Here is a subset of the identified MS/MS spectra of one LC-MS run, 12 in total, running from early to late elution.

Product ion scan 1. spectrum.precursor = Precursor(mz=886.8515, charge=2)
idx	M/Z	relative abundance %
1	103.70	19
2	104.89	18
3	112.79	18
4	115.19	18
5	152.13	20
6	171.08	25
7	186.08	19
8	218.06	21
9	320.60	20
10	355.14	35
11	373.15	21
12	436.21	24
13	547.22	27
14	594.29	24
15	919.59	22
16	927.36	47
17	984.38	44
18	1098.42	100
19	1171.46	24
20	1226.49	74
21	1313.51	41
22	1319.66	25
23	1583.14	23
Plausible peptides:
1) SGGGGGSSGAGGGPSC[+45.9877]GTSSSR: 90%
What each peak is: b(6)-18 = 355.14, b(6) = 373.15, y(4) = 436.21, y(6) = 594.29, y(9) = 927.36, y(10) = 984.38, y(12) = 1098.42, y(14) = 1226.49, y(15) = 1313.51

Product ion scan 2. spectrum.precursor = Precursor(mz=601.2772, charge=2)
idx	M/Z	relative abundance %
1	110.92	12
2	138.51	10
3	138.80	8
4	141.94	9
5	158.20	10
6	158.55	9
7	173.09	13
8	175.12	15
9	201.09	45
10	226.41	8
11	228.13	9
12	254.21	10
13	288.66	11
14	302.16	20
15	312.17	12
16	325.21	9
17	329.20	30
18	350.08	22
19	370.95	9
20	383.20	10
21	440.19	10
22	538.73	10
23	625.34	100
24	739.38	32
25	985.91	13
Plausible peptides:
1) AEC[+45.9877]LNPAQPGR: 99%
What each peak is: a(2) = 173.09, y(1) = 175.12, b(2) = 201.09, LN internal = 228.13, y(3)-17 = 312.17, y(3) = 329.20, b(3) = 350.08, y(6) = 625.34, y(7) = 739.38

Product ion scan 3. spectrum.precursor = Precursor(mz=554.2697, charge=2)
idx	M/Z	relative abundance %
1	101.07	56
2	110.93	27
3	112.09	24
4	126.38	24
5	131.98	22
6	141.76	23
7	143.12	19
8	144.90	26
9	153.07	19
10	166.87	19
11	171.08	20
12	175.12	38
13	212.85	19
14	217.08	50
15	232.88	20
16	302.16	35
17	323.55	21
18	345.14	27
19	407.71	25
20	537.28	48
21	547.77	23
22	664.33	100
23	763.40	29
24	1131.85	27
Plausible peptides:
1) TDQVC[+45.9877]INLR: 98%
What each peak is: imm Q = 101.07, imm R-17 = 112.09, y(1) = 175.12, b(2) = 217.08, b(3) = 345.14, y(5) = 664.33, y(6) = 763.40

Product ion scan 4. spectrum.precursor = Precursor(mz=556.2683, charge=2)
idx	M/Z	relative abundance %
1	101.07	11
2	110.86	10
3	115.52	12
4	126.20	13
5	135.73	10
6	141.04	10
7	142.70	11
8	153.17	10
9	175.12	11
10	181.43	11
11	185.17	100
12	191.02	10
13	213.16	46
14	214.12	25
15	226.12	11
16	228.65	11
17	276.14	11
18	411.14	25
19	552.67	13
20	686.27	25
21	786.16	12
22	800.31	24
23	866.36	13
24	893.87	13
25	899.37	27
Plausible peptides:
1) LVVNFQC[+45.9877]DK: 98%
What each peak is: imm Q = 101.07, a(2) = 185.17, b(2) = 213.16, VN internal = 214.12, FQ internal = 276.14, y(3) = 411.14, y(5) = 686.27, y(6) = 800.31, y(7) = 899.37

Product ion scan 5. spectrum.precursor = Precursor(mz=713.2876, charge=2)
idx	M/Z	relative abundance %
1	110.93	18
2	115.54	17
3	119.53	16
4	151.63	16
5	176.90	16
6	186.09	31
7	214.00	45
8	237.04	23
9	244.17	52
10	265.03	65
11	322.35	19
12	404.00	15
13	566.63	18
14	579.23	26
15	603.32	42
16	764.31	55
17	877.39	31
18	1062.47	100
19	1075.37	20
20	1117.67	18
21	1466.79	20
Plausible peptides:
1) C[+45.9877]DVGGALGQGC[+45.9877]EPK: 90%
What each peak is: GQ internal = 186.09, a(2) = 237.04, y(2) = 244.17, b(2) = 265.03, y(5) = 579.23, y(7) = 764.31, y(8) = 877.39, y(11) = 1062.47

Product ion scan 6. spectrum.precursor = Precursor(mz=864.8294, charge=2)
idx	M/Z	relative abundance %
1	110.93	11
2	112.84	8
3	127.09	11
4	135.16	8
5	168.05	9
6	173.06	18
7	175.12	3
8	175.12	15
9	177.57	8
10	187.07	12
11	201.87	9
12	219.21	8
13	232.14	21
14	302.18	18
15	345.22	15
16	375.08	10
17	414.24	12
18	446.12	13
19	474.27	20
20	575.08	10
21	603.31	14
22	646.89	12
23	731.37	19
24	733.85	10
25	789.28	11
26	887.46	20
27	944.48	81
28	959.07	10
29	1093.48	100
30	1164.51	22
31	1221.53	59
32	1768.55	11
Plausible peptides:
1) GDEGC[+45.9877]GAC[+45.9877]GGVQEELGR: 99%
What each peak is: b(2) = 173.06, y(1) = 175.12, EG internal = 187.07, y(2) = 232.14, y(3) = 345.22, y(4) = 474.27, y(5) = 603.31, y(6) = 731.37, y(8) = 887.46, y(9) = 944.48, y(10) = 1093.48, y(11) = 1164.51, y(12) = 1221.53

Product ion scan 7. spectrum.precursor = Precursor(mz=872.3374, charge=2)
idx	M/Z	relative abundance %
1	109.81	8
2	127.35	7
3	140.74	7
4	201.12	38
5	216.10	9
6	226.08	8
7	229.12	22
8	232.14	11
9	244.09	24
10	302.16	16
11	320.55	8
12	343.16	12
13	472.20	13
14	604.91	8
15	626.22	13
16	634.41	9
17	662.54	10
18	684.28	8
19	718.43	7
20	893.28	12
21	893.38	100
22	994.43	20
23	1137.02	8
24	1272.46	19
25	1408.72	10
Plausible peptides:
1) DINEC[+45.9877]ETPGIC[+45.9877]MNGR: 99%
What each peak is: a(2) = 201.12, NE-28 internal = 216.10, NE-18 internal = 226.08, b(2) = 229.12, y(2) = 232.14, NE internal = 244.09, b(3) = 343.16, b(4) = 472.20, y(5) = 626.22, y(8) = 893.38, y(9) = 994.43, y(11) = 1272.46

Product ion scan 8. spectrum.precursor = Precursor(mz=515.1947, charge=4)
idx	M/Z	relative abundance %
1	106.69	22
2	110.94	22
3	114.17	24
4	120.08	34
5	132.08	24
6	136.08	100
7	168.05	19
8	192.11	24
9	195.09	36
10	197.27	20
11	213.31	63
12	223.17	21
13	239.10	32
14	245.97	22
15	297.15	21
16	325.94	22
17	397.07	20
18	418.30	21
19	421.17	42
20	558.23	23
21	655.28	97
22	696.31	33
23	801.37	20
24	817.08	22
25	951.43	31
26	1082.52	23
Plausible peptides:
1) AWGHPC[+45.9877]EMC[+45.9877]PAQPHPC[+45.9877]R: 90%
What each peak is: PAQ internal = 297.15, y(3) = 421.17, y(4) = 558.23, y(5) = 655.28, y(8) = 951.43

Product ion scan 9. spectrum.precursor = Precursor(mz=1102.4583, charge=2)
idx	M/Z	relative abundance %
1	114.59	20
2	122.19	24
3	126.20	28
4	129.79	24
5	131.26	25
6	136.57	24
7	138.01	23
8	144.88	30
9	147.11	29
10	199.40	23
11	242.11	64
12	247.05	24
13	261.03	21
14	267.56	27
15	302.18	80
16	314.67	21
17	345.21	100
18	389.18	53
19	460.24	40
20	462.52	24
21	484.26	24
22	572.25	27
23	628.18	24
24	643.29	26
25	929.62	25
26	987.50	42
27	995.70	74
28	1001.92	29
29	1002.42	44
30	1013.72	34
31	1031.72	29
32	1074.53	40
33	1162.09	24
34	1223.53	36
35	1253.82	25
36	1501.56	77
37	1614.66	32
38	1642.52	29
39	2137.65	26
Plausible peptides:
1) NSPGSFIC[+45.9877]EC[+45.9877]SPESTLDPTK: 90%
What each peak is: y(1) = 147.11, SPG internal = 242.11, y(3) = 345.21, PGSF internal = 389.18, y(4) = 460.24, b(6)-18 = 572.25, PESTLD internal = 643.29, y(9) = 987.50, y(18)^2 = 1001.92, y(18)^2 iso1 = 1002.42, y(10) = 1074.53, y(11) = 1223.53, y(13) = 1501.56, y(14) = 1614.66

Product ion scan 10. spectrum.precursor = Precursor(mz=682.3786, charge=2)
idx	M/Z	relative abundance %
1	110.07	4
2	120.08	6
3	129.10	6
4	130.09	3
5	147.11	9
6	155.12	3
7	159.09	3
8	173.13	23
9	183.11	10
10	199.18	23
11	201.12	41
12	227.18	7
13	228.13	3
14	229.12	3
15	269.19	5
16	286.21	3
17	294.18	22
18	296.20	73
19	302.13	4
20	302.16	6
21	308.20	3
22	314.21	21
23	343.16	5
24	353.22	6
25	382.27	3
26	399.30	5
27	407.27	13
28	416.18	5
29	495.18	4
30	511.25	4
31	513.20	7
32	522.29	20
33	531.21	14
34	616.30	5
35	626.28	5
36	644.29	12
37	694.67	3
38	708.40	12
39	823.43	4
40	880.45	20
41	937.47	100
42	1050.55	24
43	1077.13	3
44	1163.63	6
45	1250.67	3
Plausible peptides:
1) LSLLGGDSVDIFK: 99%
What each peak is: imm F = 120.08, y(1)-18 = 129.10, y(1)-17 = 130.09, y(1) = 147.11, a(2) = 173.13, b(2)-18 = 183.11, LL-28 internal = 199.18, b(2) = 201.12, LL internal = 227.18, LGG internal = 228.13, DI internal = 229.12, a(3) = 286.21, y(2) = 294.18, b(3)-18 = 296.20, DSV internal = 302.13, b(3) = 314.21, LGGD internal = 343.16, y(3) = 407.27, y(4) = 522.29, y(6) = 708.40, y(7) = 823.43, y(8) = 880.45, y(9) = 937.47, y(10) = 1050.55, y(11) = 1163.63, y(12) = 1250.67

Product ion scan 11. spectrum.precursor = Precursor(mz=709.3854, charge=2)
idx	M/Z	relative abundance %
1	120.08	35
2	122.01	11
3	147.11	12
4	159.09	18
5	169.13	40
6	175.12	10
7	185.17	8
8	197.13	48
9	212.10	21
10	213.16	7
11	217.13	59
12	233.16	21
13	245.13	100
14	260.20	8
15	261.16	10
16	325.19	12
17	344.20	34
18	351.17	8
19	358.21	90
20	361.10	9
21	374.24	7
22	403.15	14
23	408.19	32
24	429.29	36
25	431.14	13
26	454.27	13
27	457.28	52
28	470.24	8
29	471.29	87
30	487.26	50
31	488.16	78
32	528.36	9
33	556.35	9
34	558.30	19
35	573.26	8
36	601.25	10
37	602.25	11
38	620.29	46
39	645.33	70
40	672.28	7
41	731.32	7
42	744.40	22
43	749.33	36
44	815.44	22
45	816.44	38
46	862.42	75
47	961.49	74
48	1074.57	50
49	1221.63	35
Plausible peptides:
1) VPFLVLEC[+45.9877]PNLK: 99%
What each peak is: imm F = 120.08, y(1) = 147.11, a(2) = 169.13, LV-28 internal = 185.17, b(2) = 197.13, PN internal = 212.10, LV internal = 213.16, PF-28 internal = 217.13, FL-28 internal = 233.16, PF internal = 245.13, y(2) = 260.20, FL internal = 261.16, PNL internal = 325.19, b(3) = 344.20, PFL internal = 358.21, C[+45.9877]PN internal = 361.10, y(3) = 374.24, a(4) = 429.29, y(4)-17 = 454.27, b(4) = 457.28, y(4) = 471.29, a(5) = 528.36, b(5) = 556.35, y(5) = 620.29, y(6)-18 = 731.32, y(6) = 749.33, y(7) = 862.42, y(8) = 961.49, y(9) = 1074.57, y(10) = 1221.63

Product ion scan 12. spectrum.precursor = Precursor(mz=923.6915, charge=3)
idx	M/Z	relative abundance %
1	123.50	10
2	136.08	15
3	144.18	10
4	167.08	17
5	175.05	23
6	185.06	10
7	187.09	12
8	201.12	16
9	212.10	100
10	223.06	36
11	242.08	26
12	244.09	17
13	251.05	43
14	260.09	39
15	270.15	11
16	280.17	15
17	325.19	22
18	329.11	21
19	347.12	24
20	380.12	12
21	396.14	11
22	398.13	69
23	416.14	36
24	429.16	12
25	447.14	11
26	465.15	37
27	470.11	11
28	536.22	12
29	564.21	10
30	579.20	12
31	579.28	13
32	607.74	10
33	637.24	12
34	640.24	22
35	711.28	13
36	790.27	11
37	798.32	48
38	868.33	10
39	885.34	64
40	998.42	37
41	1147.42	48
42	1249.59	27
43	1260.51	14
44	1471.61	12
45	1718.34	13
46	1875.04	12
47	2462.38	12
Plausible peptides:
1) TC[+45.9877]VDVNEC[+45.9877]DLNPNIC[+45.9877]LSGTC[+45.9877]ENTK: 90%
What each peak is: a(2) = 223.06, b(2) = 251.05, LNP internal = 325.19, b(4)-18 = 447.14, b(4) = 465.15, a(5) = 536.22, b(5) = 564.21, y(5) = 640.24, b(7)-17 = 790.27, y(7) = 798.32, y(8)-17 = 868.33, y(8) = 885.34, y(9) = 998.42, y(10) = 1147.42, y(11) = 1260.51, y(13) = 1471.61

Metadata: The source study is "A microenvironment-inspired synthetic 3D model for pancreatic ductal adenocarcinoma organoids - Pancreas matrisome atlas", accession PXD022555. The sample material stems from Mus musculus. Proteins were subjected to digestion with trypsin. The instrument in this experiment was Q Exactive HF-X.